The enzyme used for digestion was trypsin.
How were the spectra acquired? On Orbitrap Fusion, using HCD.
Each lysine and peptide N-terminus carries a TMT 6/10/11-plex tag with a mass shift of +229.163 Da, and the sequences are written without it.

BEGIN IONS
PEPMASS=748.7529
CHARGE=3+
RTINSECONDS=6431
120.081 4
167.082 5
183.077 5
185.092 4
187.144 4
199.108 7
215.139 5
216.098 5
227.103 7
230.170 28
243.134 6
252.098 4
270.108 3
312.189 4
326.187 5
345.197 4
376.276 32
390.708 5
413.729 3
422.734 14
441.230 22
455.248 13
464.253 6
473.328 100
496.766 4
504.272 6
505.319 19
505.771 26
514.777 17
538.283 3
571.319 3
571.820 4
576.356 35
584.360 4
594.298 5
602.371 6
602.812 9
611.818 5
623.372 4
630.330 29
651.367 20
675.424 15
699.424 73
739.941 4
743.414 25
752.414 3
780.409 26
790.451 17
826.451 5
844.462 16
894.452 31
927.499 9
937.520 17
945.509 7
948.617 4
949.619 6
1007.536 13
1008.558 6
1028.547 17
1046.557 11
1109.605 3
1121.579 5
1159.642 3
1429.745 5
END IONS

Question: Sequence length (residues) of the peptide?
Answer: Residues: 17.

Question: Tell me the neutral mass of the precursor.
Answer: 2243.237 Da = 3 × (m/z − 1.00728).

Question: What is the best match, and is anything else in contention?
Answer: DIGDLTTTLEASVPEPK [almost certain, 99%]

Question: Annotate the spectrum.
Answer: y2 (473.33); y4 (699.42); y1 (376.28); b4 (630.33); intact tag (230.17); b5 (743.41); b8-H2O (1028.55); b6 (844.46); b8 (1046.56); b7-H2O (927.50); int(PE) (227.10); int(PE-CO) (199.11); b7 (945.51); int(LE) (243.13); y3 (602.37); b6-H2O (826.45); int(LT) (215.14); y3-H2O (584.36); b1 (345.20); int(LT-CO) (187.14); b9 (1159.64)

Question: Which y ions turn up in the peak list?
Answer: y1, y2, y3 and y4.

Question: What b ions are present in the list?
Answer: b1, b4, b5, b6, b7, b8 and b9.